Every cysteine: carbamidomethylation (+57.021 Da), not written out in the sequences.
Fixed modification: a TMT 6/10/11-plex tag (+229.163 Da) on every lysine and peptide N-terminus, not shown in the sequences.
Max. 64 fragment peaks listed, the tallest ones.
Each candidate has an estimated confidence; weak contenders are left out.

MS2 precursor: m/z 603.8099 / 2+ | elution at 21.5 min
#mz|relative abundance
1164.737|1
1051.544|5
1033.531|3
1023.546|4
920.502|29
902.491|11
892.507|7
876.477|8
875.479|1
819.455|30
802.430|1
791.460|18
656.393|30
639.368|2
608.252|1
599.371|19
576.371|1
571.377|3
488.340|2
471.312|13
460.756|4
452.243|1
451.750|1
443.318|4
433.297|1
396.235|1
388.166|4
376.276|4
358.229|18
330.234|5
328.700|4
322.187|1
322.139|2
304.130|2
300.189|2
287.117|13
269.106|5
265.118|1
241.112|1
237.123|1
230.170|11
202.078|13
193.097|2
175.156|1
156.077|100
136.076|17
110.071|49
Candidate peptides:
1) QLQGYTMH 0.99
PTMs: only the fixed ones
Precursor mass error: -1.1 ppm
Intensity explained: 89%
Precursor neutral mass: 1205.605 Da
Peptide ends: one end was not made by the enzyme
Order not shown by the fragments: none
Labelled peaks: {"156.077": "y1+", "110.071": "imm H", "656.393": "b4+", "819.455": "b5+", "920.502": "b6+", "599.371": "b3+", "358.229": "b1+", "791.460": "a5+", "136.076": "imm Y", "287.117": "y2+", "471.312": "b2+", "230.170": "intact tag", "902.491": "b6-H2O+", "892.507": "a6+", "1051.544": "b7+", "330.234": "a1+", "269.106": "y2-H2O+", "388.166": "y3+", "1023.546": "a7+", "443.318": "a2+", "1033.531": "b7-H2O+", "571.377": "a3+", "304.130": "GYT-H2O internal", "322.139": "GYT internal", "639.368": "b4-NH3+", "265.118": "YT internal", "237.123": "YT-CO internal", "802.430": "b5-NH3+", "608.252": "y5+"}

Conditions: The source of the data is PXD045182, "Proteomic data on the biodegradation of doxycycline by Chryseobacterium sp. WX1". The sample under study is from Chryseobacterium sp. P567. Conditions of this sample: strain: WX1; material: cells; time: 24 h; medium: doxycycline degradation medium. Digest: trypsin. Acquisition details: instrument Orbitrap Exploris 480, fragmentation HCD.